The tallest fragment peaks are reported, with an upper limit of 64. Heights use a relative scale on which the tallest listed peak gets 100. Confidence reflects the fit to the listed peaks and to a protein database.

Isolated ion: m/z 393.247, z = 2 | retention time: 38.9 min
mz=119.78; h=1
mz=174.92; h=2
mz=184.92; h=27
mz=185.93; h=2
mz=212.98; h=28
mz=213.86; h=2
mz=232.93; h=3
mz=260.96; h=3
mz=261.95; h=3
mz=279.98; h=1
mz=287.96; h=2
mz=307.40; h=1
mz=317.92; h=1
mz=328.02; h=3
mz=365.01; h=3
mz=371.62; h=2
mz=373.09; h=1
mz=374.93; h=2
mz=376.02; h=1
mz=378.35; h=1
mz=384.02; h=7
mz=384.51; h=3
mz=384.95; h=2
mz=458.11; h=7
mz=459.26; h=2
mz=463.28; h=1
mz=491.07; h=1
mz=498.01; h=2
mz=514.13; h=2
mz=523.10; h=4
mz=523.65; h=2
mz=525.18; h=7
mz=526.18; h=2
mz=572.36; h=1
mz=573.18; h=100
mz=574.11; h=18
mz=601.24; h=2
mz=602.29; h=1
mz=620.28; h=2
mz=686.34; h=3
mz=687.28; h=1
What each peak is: a2 184.92, b2 212.98, y2 287.96, b3 328.02, y4 458.11, y4 M+1 459.26, y5 573.18, y5 M+1 574.11, y6 686.34, y6 M+1 687.28
Peptide candidates:
1. VIDGIIR: 75%
2. LVDGLLR: 20%
Precursor neutral mass: 784.479 Da

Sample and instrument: The sample material stems from Rhizobium cf. leguminosarum. The study examines how Rhizobium leguminosarum metabolises sulfoquinovose by comparing whole-cell proteomes of cultures grown with and without sulfoquinovose. Five biological replicates per growth condition were analysed by label-free quantification. Whole-cell lysates in SDS buffer, acetone precipitation, urea/thiourea resuspension, TCEP reduction, chloroacetamide alkylation, overnight trypsin digestion, C18 StageTip cleanup; label-free DDA on LTQ Orbitrap Elite. The sample: material: whole cell lysate; treatment: sulfoquinovose. Enzymatic digestion was performed using trypsin. MS2 spectra: CID, acquired on LTQ Orbitrap Elite. Fragments were measured at unit resolution, so match them within 0.5 m/z.